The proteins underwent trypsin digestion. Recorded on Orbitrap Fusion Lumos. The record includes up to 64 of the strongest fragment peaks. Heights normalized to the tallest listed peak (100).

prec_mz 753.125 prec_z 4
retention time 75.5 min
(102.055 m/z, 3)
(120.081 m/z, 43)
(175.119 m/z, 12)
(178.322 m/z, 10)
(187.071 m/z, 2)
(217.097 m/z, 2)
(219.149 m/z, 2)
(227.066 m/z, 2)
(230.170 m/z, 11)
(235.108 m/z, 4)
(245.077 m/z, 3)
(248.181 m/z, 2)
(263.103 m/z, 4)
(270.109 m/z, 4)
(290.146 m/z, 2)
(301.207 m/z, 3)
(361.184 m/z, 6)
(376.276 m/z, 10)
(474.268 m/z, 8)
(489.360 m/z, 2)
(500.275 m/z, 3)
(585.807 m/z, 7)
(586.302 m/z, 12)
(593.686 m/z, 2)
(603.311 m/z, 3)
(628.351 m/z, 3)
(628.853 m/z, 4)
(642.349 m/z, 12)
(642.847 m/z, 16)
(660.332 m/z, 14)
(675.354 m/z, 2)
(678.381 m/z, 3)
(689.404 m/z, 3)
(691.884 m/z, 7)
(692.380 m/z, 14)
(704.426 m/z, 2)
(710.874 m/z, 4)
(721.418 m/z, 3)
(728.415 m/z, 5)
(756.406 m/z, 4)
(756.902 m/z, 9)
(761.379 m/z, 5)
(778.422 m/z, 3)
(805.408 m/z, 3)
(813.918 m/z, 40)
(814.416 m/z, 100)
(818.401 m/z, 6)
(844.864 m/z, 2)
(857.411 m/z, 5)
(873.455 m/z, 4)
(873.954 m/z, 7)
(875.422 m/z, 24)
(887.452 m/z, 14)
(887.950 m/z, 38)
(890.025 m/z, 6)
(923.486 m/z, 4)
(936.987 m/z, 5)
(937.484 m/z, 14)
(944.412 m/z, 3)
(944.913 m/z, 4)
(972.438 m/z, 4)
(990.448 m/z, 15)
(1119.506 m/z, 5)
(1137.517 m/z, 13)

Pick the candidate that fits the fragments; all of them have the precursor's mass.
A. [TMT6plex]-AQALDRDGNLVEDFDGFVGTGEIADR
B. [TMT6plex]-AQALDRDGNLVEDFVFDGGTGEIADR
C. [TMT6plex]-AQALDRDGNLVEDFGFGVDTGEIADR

B, peptide [TMT6plex]-AQALDRDGNLVEDFVFDGGTGEIADR. Number of matched b and y ions: 17 for A, 21 for B and 16 for C.

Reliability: 99%
Ion assignments:
- y(1), 175.119
- y(2), 290.146
- y(3), 361.184
- y(4), 474.268
- y(5), 603.311
- y(6), 660.332
- y(7), 761.379
- y(8), 818.401
- y(9), 875.422
- y(10), 990.448
- y(11), 1137.517
- b(1), 301.207
- b(5), 728.415
- b(7)++, 500.275
- b(9)++, 585.807
- b(10)++, 642.349
- b(11)++, 691.884
- b(12)++, 756.406
- b(13)++, 813.918
- b(14)++, 887.452
- b(15)++, 936.987
- y(9)-H2O, 857.411
- y(10)-H2O, 972.438
- y(11)-H2O, 1119.506
- b(13)-NH3++, 805.408
- int(GE), 187.071
- int(ED-H2O), 227.066
- int(DF-CO), 235.108
- int(ED), 245.077
- int(DF), 263.103
- E immonium, 102.055
- F immonium, 120.081
- cleaved tag, 230.170
- b(10)++ iso1, 642.847